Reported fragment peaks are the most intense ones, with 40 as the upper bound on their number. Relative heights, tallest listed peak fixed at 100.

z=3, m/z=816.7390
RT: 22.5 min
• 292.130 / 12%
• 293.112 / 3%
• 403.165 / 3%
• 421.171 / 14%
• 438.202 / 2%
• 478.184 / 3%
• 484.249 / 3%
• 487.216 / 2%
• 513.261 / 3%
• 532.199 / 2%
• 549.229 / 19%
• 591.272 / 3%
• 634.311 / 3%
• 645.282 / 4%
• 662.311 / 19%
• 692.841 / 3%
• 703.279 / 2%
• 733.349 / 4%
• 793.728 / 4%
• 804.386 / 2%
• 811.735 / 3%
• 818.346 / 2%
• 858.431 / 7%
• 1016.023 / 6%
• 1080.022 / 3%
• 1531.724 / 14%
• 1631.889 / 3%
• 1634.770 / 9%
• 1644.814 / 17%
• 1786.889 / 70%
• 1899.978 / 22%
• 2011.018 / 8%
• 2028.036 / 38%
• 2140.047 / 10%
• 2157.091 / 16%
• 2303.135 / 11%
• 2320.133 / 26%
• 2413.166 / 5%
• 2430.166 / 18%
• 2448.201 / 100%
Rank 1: AGYEQIAAIFLETADNEKEHAK (very likely)
Calculated monoisotopic mass: 2447.1969 Da | Error: -0.7 ppm | Bond coverage: 10 of 21 | Source protein: Rubrerythrin (Amuc_2072, B2UPB0) | Location: 37-58 | Species: Akkermansia muciniphila | Measured neutral mass: 2447.195 Da | Residues whose order the peaks leave open: A1-G2, L11-K18, E19-K22
Explained peaks:
y4	484.25
y12²⁺	692.84
y13	1531.72
y14	1644.81
y15²⁺	858.43
y16	1786.89
y17	1899.98
y18	2028.04
y19	2157.09
y20	2320.13
b3	292.13
b4	421.17
b5	549.23
b6	662.31
b7	733.35
b8	804.39
y18-NH3	2011.02
y19-NH3	2140.05
y20-NH3	2303.14
b4-H2O	403.17
b5-NH3	532.20
b6-NH3	645.28
precursor	2448.20
YE internal	293.11
DNEK internal	487.22

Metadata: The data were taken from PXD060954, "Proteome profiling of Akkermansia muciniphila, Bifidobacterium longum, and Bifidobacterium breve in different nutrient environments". The sample analysed here came from Akkermansia muciniphila ATCC BAA-835. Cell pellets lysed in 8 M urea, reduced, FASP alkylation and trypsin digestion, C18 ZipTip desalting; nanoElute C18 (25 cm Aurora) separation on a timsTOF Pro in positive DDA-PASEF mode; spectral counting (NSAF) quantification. Recorded for this sample: strain: ATCC BAA-835; treatment: monoculture; medium: BHI base medium; material: cell pellet; time: 24 h. Digested with trypsin. Acquisition was done on timsTOF Pro.